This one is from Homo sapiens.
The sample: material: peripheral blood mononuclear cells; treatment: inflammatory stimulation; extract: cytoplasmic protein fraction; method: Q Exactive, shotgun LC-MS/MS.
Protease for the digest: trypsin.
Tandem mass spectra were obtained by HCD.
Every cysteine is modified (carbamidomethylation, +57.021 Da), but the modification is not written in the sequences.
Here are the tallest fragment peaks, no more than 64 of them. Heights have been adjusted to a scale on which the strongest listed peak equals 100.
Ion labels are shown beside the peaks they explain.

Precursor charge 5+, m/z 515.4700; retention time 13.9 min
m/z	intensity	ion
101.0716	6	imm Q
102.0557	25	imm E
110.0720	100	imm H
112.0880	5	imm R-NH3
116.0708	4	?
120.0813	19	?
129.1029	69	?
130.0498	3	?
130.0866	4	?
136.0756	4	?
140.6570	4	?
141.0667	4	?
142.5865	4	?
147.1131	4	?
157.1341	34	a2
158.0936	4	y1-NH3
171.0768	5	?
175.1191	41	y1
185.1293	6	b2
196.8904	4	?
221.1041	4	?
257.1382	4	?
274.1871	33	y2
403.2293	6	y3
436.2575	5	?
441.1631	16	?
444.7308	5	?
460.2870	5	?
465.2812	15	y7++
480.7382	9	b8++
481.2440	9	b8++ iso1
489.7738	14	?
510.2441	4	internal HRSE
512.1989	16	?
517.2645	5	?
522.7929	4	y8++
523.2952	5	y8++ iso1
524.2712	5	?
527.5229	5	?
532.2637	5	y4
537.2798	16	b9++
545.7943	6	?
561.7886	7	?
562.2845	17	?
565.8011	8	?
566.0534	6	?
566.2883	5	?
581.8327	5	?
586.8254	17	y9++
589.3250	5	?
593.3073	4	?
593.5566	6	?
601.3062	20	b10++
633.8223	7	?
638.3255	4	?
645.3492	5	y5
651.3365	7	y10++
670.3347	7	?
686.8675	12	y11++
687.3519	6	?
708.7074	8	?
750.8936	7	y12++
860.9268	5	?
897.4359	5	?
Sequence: ALEHHRSEIQAEQDRKIEEVR
P(correct): 0.99
Mods: none | Precursor error: +1.2 ppm | Intensity explained: 55% | Bond coverage: 13 of 20 | Protein match: MICOS complex subunit MIC60 (IMMT, Q16891) | Protein's organism: Homo sapiens | Residues the ladder does not order: A1-L2, E3-E8, R15-K16